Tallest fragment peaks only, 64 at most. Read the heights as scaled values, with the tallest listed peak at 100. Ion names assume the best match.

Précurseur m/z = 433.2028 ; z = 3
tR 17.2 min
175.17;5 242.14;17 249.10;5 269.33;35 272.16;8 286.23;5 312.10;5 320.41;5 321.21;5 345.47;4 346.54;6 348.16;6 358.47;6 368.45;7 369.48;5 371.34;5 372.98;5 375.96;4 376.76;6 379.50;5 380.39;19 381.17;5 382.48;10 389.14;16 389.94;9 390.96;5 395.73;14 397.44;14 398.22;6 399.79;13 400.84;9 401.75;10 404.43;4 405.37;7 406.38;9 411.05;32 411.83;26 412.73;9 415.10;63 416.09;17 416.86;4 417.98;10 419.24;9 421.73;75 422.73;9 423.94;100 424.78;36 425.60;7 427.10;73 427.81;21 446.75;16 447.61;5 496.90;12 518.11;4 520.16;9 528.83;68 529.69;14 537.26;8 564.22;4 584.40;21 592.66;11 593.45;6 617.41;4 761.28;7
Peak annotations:
y1: 175.17
b2: 242.14
y4++: 269.33
y2: 312.10
b3: 389.14
y9+++: 395.73
parent-H2O+++: 427.10
b4: 518.11
y8++: 528.83
y4: 537.26
y9++: 592.66
b6: 761.28
Possible identities:
1. LQM(ox)EQDPQHR - 99%
Bond coverage: 7 of 9
Precursor neutral mass: 1296.587 Da
Stretches of unproven order: Q5-D6, P7-Q8

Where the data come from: The sample is from Escherichia coli. Sample conditions: method: C18 nanoLC, Orbitrap Fusion Lumos, positive mode, DDA CID. Peptides were produced with trypsin as the protease. The spectra were recorded with CID fragmentation. The fragment scans are low resolution (about ±0.5 m/z).